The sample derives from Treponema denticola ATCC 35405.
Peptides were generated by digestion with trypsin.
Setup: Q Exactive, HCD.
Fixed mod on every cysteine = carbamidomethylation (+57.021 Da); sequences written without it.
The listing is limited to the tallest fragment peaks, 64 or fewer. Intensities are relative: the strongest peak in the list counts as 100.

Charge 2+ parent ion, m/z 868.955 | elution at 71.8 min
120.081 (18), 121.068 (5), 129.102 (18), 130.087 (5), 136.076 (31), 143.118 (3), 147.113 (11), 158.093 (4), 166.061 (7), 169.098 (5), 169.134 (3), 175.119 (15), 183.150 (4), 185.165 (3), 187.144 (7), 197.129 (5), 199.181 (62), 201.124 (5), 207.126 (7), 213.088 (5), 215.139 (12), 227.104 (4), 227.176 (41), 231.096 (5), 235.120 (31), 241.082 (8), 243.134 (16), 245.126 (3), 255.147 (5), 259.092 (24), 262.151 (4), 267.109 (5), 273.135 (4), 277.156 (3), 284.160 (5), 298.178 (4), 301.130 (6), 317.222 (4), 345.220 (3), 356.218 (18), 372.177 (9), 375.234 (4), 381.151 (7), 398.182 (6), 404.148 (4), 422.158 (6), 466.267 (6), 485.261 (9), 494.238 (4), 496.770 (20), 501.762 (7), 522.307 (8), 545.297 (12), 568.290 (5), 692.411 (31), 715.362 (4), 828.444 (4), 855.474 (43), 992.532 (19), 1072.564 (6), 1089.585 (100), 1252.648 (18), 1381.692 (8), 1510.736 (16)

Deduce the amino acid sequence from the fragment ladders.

From precursor m/z 868.955 and charge 2+, the neutral mass comes to 1735.895 Da.

Take water plus a proton (19.018) as the start and read the y series from the C-terminus:
y1 175.119: +156.101 = R
y2 262.151: +87.032 = S
y3 375.234: +113.083 = L/I
y4 522.307: +147.073 = F
y6 692.411: +170.104 = a gap that fits A + V, or G + L/I (order open)
y7 855.474: +163.063 = Y
y8 992.532: +137.058 = H
y9 1089.585: +97.053 = P
y10 1252.648: +163.063 = Y
y11 1381.692: +129.044 = E
y12 1510.736: +129.044 = E
Delta mass, final y ion to intact peptide (MH+): 226.17 = a mass that would fit L/I + L/I

b ions: N-terminus first, starting mass one proton (1.007):
b2 227.176: +226.169 = a mass that would fit L/I + L/I
b3 356.218: +129.042 = E
b4 485.261: +129.043 = E

Combined: {226.169}EEYPHY{170.104}FLSR. These steps give only the mass of each gap. Read L as L or I.

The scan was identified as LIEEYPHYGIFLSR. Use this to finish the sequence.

LI accounts for the 226.169 gap (calc. 226.168).
GI accounts for the 170.104 gap (calc. 170.106).
Peptide mass: 1735.893 Da (calculated).

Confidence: almost certain
Peak identities: F immonium at 120.081 | Y immonium at 136.076 | y1-NH3+ at 158.093 | y1+ at 175.119 | a2+ at 199.181 | int LS at 201.124 | int PH-CO at 207.126 | int IE-CO at 215.139 | b2+ at 227.176 | int EE-CO at 231.096 | int PH at 235.120 | int EE-H2O at 241.082 | int IE at 243.134 | y2-NH3+ at 245.126 | int EE at 259.092 | y2+ at 262.151 | int HY-CO at 273.135 | int HY at 301.130 | b3+ at 356.218 | int IEE at 372.177 | y3+ at 375.234 | int YPH at 398.182 | int EEY-H2O at 404.148 | int EEY at 422.158 | b4+ at 485.261 | y8++ at 496.770 | y4+ at 522.307 | y9++ at 545.297 | int PHYGI at 568.290 | y6+ at 692.411 | y7+ at 855.474 | y8+ at 992.532 | y9-NH3+ at 1072.564 | y9+ at 1089.585 | y10+ at 1252.648 | y11+ at 1381.692 | y12+ at 1510.736